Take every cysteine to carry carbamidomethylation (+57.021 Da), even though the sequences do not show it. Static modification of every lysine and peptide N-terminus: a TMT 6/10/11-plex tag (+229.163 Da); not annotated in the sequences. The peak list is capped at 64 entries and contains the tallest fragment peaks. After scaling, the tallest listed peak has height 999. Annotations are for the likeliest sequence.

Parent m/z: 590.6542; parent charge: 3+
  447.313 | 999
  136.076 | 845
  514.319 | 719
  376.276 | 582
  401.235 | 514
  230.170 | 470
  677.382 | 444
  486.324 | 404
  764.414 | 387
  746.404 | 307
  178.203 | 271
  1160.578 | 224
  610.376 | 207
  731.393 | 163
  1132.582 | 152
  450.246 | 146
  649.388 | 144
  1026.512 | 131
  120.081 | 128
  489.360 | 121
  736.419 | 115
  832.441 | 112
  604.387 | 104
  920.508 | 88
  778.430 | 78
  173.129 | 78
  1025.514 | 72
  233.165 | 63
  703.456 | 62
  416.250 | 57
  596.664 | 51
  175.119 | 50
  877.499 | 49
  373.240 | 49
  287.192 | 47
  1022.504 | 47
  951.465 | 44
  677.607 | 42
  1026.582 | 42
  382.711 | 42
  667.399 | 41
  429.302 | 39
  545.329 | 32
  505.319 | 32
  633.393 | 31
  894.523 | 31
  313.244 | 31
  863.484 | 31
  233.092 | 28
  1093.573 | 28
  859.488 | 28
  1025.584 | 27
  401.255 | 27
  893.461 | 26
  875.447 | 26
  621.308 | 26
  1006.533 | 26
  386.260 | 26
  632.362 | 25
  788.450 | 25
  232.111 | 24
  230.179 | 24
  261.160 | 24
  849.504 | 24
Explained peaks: 376.276 is y1 | 447.313 is y2 | 610.376 is y3 | 667.399 is y4 | 893.461 is y6 | 1006.533 is y7 | 1093.573 is y8 | 287.192 is b1 | 401.235 is b2 | 514.319 is b3 | 677.382 is b4 | 764.414 is b5 | 877.499 is b6 | 1160.578 is b9 | 429.302 is y2-H2O | 649.388 is y4-H2O | 778.430 is y5-H2O | 875.447 is y6-H2O | 746.404 is b5-H2O | 859.488 is b6-H2O | 373.240 is a2 | 486.324 is a3 | 736.419 is a5 | 849.504 is a6 | 1132.582 is a9 | 136.076 is Imm-Y | 230.170 is cleaved tag
Ranked matches:
- GNIYSLN(-17.03)EGYAK [medium, 75%]
- something unlisted [very low, 25%]
Precursor neutral mass: 1768.941 Da

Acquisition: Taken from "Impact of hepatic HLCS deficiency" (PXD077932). Biological source: Mus musculus. Sample details: run type: fraction series; material: liver; genotype: Hlcs floxed; time: 24 h fasted; tmt mix: eGFP-injected control and iCre-injected Hlcs liver knockout; fraction: 5. Proteins were proteolysed with trypsin. The peptide ions were fragmented by HCD; the mass spectrometer was Orbitrap Fusion Lumos.